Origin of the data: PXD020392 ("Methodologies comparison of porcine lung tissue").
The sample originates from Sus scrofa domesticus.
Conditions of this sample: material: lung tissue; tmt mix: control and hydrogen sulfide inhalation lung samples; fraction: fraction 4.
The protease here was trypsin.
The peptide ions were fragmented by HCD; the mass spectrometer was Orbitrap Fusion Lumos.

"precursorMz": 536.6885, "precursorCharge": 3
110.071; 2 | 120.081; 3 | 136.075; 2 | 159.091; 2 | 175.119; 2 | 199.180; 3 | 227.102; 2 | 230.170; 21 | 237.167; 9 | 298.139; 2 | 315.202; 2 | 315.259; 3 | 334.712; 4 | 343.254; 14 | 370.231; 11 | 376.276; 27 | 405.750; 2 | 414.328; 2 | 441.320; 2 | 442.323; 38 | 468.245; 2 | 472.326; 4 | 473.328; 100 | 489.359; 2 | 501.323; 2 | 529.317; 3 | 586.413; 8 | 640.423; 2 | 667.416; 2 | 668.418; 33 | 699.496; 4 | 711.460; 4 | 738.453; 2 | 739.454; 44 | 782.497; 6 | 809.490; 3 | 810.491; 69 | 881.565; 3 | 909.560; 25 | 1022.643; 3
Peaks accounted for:
y1 376.276
y2 473.328
y2^2 237.167
y3 586.413
y4 699.496
b1 343.254
b2 442.323
b4 668.418
b5 739.454
b6 810.491
b7 909.560
b8 1022.643
a1 315.259
a2 414.328
a4 640.423
a5 711.460
a6 782.497
a7 881.565
internal-PE 227.102
internal-PEA 298.139
internal-PEAAV 468.245
intact tag 230.170
Candidate: [+229.1629]-IVPEAAVIIPK[+229.1629] (confidence 99%)
Calculated mass: 1607.0428 Da
Backbone bonds with an ion: 9 of 10
Residues the ladder does not order: P3-E4